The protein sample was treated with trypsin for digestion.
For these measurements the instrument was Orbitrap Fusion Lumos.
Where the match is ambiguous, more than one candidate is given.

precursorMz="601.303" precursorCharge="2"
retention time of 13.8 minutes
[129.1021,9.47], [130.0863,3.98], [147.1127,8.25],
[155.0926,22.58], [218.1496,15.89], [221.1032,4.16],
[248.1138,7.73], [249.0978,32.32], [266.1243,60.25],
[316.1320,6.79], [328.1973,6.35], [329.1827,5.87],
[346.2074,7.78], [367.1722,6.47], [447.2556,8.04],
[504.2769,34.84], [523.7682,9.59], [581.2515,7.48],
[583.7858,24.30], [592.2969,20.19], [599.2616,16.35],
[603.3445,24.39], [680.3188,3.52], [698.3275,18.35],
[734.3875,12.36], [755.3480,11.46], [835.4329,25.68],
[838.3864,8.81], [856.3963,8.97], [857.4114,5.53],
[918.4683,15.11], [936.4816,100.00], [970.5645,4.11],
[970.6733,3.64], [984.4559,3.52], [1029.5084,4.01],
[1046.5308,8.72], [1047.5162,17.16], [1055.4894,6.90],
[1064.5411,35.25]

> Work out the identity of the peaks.
147.1127 y1 +K | 218.1496 y2 +A | 346.2074 y3 +Q | 447.2556 y4 +T | 504.2769 y5 +G | 603.3445 y6 +V | 734.3875 y7 +M | 835.4329 y8 +T | 936.4816 y9 +T | 1064.5411 y10 +Q | 266.1243 b2 +HQ | 367.1722 b3 +T | 599.2616 b5 +TM | 698.3275 b6 +V | 755.3480 b7 +G | 856.3963 b8 +T | 984.4559 b9 +Q | 1055.4894 b10 +A | 129.1021 y1-H2O | 130.0863 y1-NH3 | 328.1973 y3-H2O | 329.1827 y3-NH3 | 918.4683 y9-H2O | 1046.5308 y10-H2O | 1047.5162 y10-NH3 | 523.7682 y10-H2O²⁺ | 248.1138 b2-H2O | 249.0978 b2-NH3 | 581.2515 b5-H2O | 680.3188 b6-H2O | 838.3864 b8-H2O | 592.2969 precursor-H2O²⁺

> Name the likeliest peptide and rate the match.
HQTTMVGTQAK [99%]

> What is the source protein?
Actin (SS50377_15845, V6LIA4), residues 41 to 51.

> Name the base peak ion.
What appears at m/z 936.4816 is y9, namely the last 9 residues (TTMVGTQAK), charge 1+.

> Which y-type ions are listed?
y1, y2, y3, y4, y5, y6, y7, y8, y9 and y10.